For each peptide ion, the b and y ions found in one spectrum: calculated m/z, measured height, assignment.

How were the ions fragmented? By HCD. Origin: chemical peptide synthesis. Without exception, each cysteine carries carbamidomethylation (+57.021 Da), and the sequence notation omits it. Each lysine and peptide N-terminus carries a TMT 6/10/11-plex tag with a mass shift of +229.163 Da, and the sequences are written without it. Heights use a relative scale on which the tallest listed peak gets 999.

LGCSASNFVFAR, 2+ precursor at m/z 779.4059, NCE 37
(175.119, 999)(y(1))  (246.156, 130)(y(2))  (343.254, 859)(b(1))  (393.224, 150)(y(3))
(400.276, 260)(b(2))  (560.306, 180)(b(3))  (647.338, 220)(b(4))  (718.376, 330)(b(5))
(753.404, 90)(y(6))  (805.408, 230)(b(6))  (840.436, 130)(y(7))  (911.473, 160)(y(8))
(919.451, 839)(b(7))  (998.505, 150)(y(9))  (1066.519, 559)(b(8))  (1158.536, 100)(y(10))
(1165.587, 280)(b(9))  (1215.557, 689)(y(11))  (1312.656, 130)(b(10))  (1383.693, 250)(b(11))

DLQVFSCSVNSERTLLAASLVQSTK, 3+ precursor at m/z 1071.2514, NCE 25
(345.197, 999)(b(1))  (376.276, 849)(y(1))  (458.281, 490)(b(2))  (477.323, 370)(y(2))
(564.355, 789)(y(3))  (586.340, 929)(b(3))  (685.408, 859)(b(4))  (692.414, 869)(y(4))
(791.482, 589)(y(5))  (808.998, 659)(y(13)^2+)  (832.477, 430)(b(5))  (876.433, 260)(b(13)^2+)
(904.567, 250)(y(6))  (917.036, 200)(y(15)^2+)  (919.509, 150)(b(6))  (926.957, 120)(b(14)^2+)
(983.499, 290)(b(15)^2+)  (991.599, 380)(y(7))  (1040.041, 569)(b(16)^2+)  (1062.636, 629)(y(8))
(1067.107, 170)(y(18)^2+)  (1075.559, 350)(b(17)^2+)

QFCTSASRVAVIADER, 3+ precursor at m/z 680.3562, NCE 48
(120.081, 270)(immonium F)  (175.119, 749)(y(1))  (304.162, 999)(y(2))  (358.229, 280)(b(1))
(505.297, 120)(b(2))  (584.293, 50)(b(8)^2+)  (603.310, 30)(y(5))  (633.827, 40)(b(9)^2+)
(637.347, 50)(y(12)^2+)  (665.328, 90)(b(3))  (669.345, 40)(b(10)^2+)  (702.378, 30)(y(6))
(718.880, 30)(b(11)^2+)  (766.376, 30)(b(4))  (773.415, 40)(y(7))  (853.408, 40)(b(5))
(872.484, 50)(y(8))  (924.445, 20)(b(6))

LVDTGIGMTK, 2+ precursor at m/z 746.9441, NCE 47
(343.254, 999)(b(1))  (376.276, 629)(y(1))  (442.323, 210)(b(2))  (477.323, 210)(y(2))
(557.350, 729)(b(3))  (608.364, 100)(y(3))  (658.397, 130)(b(4))  (665.385, 190)(y(4))
(715.419, 310)(b(5))  (828.503, 30)(b(6))  (885.524, 110)(b(7))  (936.539, 40)(y(7))

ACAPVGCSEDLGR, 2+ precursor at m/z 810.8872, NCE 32
(175.119, 160)(y(1))  (232.140, 60)(y(2))  (301.207, 290)(b(1))  (345.224, 999)(y(3))
(460.251, 150)(y(4))  (461.238, 410)(b(2))  (532.275, 519)(b(3))  (545.253, 30)(y(10)^2+)
(589.294, 20)(y(5))  (629.328, 40)(b(4))  (676.326, 40)(y(6))  (728.396, 270)(b(5))
(785.418, 100)(b(6))  (836.357, 40)(y(7))  (893.378, 130)(y(8))  (945.448, 110)(b(7))
(992.447, 40)(y(9))  (1032.480, 40)(b(8))  (1089.499, 569)(y(10))  (1160.536, 190)(y(11))
(1161.523, 160)(b(9))  (1276.550, 569)(b(10))  (1320.567, 270)(y(12))  (1389.634, 50)(b(11))
(1446.656, 90)(b(12))

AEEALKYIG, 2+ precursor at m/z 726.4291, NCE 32
(301.207, 999)(b(1))  (430.250, 110)(b(2))  (550.839, 390)(b(6)^2+)  (559.292, 140)(b(3))
(630.330, 190)(b(4))  (632.371, 619)(b(7)^2+)  (688.913, 509)(b(8)^2+)  (709.445, 140)(y(4))
(743.414, 200)(b(5))  (822.529, 90)(y(5))  (893.566, 110)(y(6))  (1022.608, 120)(y(7))
(1151.651, 110)(y(8))

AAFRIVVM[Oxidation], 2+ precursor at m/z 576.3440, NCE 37
(166.053, 349)(y(1))  (265.122, 206)(y(2))  (301.207, 238)(b(1))  (338.211, 666)(b(4)^2+)
(364.190, 16)(y(3))  (372.244, 380)(b(2))  (394.753, 174)(b(5)^2+)  (444.287, 888)(b(6)^2+)
(493.821, 999)(b(7)^2+)  (519.313, 270)(b(3))  (675.414, 48)(b(4))  (780.444, 32)(y(6))
(788.498, 95)(b(5))  (851.481, 79)(y(7))  (887.566, 190)(b(6))  (986.635, 79)(b(7))

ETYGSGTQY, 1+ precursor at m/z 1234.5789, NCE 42
(182.081, 30)(y(1))  (310.140, 10)(y(2))  (359.213, 999)(b(1))  (460.260, 579)(b(2))
(623.324, 210)(b(3))  (680.345, 230)(b(4))  (767.377, 130)(b(5))  (824.399, 90)(b(6))
(925.446, 20)(b(7))

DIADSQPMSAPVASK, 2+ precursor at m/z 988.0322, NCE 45
(345.197, 999)(b(1))  (376.276, 160)(y(1))  (458.281, 290)(b(2))  (463.308, 180)(y(2))
(529.318, 200)(b(3))  (534.345, 190)(y(3))  (633.413, 30)(y(4))  (644.345, 669)(b(4))
(730.466, 160)(y(5))  (731.377, 140)(b(5))  (801.503, 30)(y(6))  (859.436, 140)(b(6))
(888.535, 20)(y(7))  (956.489, 20)(b(7))  (1087.529, 10)(b(8))  (1116.628, 10)(y(9))

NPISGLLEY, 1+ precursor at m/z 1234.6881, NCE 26
(344.213, 390)(b(1))  (441.266, 60)(b(2))  (554.350, 450)(b(3))  (641.382, 320)(b(4))
(681.345, 20)(y(6))  (698.403, 210)(b(5))  (811.488, 759)(b(6))  (891.482, 430)(y(8))
(924.572, 809)(b(7))  (1053.614, 999)(b(8))

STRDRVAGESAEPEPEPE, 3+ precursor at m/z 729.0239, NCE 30
(148.060, 10)(y(1))  (245.113, 999)(y(2))  (345.193, 20)(b(4)^2+)  (471.209, 70)(y(4))
(601.328, 20)(b(9)^2+)  (680.363, 20)(b(11)^2+)  (689.378, 10)(b(4))  (697.304, 10)(y(6))
(744.884, 120)(b(12)^2+)  (857.932, 200)(b(14)^2+)  (906.458, 10)(b(15)^2+)  (970.979, 260)(b(16)^2+)

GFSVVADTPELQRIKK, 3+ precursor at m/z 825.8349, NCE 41
(287.192, 619)(b(1))  (376.276, 719)(y(1))  (434.260, 539)(b(2))  (501.863, 30)(y(4)^2+)
(521.292, 999)(b(3))  (620.361, 829)(b(4))  (622.434, 210)(y(6)^2+)  (719.429, 500)(b(5))
(733.534, 160)(y(2))  (735.482, 170)(y(8)^2+)  (786.006, 569)(y(9)^2+)  (790.466, 190)(b(6))
(815.444, 50)(b(13)^2+)  (843.519, 40)(y(10)^2+)  (846.618, 130)(y(3))  (879.038, 80)(y(11)^2+)
(905.493, 699)(b(7))  (928.572, 120)(y(12)^2+)  (1006.541, 90)(b(8))  (1021.622, 50)(y(14)^2+)

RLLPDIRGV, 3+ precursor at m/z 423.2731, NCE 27
(175.108, 30)(y(2))  (193.639, 40)(b(1)^2+)  (250.181, 30)(b(2)^2+)  (306.723, 70)(b(3)^2+)
(328.690, 120)(y(6)^2+)  (355.250, 10)(b(4)^2+)  (385.232, 10)(y(7)^2+)  (412.763, 999)(b(5)^2+)
(444.293, 470)(y(4))  (469.305, 30)(b(6)^2+)  (559.320, 30)(y(5))  (656.373, 140)(y(6))
(769.457, 10)(y(7))